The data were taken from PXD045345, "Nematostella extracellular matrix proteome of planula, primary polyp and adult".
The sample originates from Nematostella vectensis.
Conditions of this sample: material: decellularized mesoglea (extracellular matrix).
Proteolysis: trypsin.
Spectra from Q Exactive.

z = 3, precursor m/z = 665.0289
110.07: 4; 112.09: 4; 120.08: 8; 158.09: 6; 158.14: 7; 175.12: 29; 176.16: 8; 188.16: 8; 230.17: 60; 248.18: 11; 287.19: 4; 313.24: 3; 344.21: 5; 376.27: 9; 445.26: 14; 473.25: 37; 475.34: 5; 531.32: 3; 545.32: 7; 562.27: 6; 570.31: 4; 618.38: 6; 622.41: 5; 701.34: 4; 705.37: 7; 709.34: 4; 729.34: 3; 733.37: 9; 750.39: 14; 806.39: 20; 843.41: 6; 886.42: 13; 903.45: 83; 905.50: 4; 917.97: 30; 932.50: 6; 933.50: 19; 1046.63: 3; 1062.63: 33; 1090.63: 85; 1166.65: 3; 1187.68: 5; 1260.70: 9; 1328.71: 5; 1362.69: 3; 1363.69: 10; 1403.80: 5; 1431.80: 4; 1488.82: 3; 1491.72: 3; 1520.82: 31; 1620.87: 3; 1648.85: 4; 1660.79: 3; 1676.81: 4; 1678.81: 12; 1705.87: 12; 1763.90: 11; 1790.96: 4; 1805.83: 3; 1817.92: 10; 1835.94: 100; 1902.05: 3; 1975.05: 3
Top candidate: [TMT6plex]-GGEPYK[TMT6plex]PPFGC[Carbamidomethyl]GLR [99%]
Mods: a TMT 6/10/11-plex tag on the N-terminus, a TMT 6/10/11-plex tag on K6 and carbamidomethylation on C11
Chemical formula: C85[13C]8H143N21[15N]2O23S
Calculated monoisotopic mass: 1992.0657 Da
Identified fragments:
110.07: 4 (?); 112.09: 4 (R-NH3 immonium); 120.08: 8 (F immonium); 158.09: 6 (y1-NH3); 158.14: 7 (?); 175.12: 29 (y1); 176.16: 8 (?); 188.16: 8 (?); 230.17: 60 (whole tag); 248.18: 11 (?); 287.19: 4 (b1); 313.24: 3 (?); 344.21: 5 (b2); 376.27: 9 (?); 445.26: 14 (a3); 473.25: 37 (b3); 475.34: 5 (?); 531.32: 3 (?); 545.32: 7 (?); 562.27: 6 (y5); 570.31: 4 (b4); 618.38: 6 (PYK[TMT6plex] internal); 622.41: 5 (?); 701.34: 4 (?); 705.37: 7 (a5); 709.34: 4 (y6); 729.34: 3 (?); 733.37: 9 (b5); 750.39: 14 (?); 806.39: 20 (y7); 843.41: 6 (?); 886.42: 13 (y8-NH3); 903.45: 83 (y8); 905.50: 4 (?); 917.97: 30 (?); 932.50: 6 (?); 933.50: 19 (?); 1046.63: 3 (?); 1062.63: 33 (a6); 1090.63: 85 (b6); 1166.65: 3 (?); 1187.68: 5 (b7); 1260.70: 9 (y9); 1328.71: 5 (?); 1362.69: 3 (?); 1363.69: 10 (?); 1403.80: 5 (a9); 1431.80: 4 (b9); 1488.82: 3 (b10); 1491.72: 3 (?); 1520.82: 31 (y11); 1620.87: 3 (?); 1648.85: 4 (b11); 1660.79: 3 (?); 1676.81: 4 (?); 1678.81: 12 (?); 1705.87: 12 (b12); 1763.90: 11 (?); 1790.96: 4 (?); 1805.83: 3 (?); 1817.92: 10 (?); 1835.94: 100 (?); 1902.05: 3 (?); 1975.05: 3 (?)